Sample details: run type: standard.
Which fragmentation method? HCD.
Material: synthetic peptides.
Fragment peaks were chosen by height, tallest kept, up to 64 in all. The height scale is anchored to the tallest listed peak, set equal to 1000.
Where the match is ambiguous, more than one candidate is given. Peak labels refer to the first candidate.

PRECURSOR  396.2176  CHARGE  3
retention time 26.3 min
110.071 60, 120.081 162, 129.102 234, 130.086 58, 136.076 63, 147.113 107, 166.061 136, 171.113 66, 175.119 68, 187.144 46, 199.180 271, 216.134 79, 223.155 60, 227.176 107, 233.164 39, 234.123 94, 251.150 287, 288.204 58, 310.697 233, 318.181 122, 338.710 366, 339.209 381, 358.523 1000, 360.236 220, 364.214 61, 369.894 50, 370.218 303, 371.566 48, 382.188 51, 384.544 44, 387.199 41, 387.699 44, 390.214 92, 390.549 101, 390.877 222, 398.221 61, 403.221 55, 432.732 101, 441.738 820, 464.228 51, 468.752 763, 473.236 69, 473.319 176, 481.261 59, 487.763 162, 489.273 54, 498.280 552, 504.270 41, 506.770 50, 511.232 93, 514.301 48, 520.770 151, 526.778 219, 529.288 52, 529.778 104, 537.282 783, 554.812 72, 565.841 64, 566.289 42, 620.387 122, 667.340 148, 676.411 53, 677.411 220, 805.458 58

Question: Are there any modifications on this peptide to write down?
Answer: Modifications to report: none.

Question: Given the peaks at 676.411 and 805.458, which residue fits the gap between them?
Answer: The step is 129.047; glutamate (E) has residue mass 129.043 and matches it.

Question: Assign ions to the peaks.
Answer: 147.11 y1 +K, 676.41 y5, 338.71 y5^2, 805.46 y6 +E, 468.75 y7^2 +M, 537.28 y8^2 +H, 358.52 y8^3, 251.15 b2 +IH, 382.19 b3 +M, 511.23 b4 +E, 520.77 b8^2, 129.10 y1-H2O, 130.09 y1-NH3, 223.16 a2, 390.21 precursor-H2O^3, 110.07 Imm-H, 136.08 Imm-Y, 390.55 precursor-H2O^3 13C

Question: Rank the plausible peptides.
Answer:
- IHMELRPYK: 98%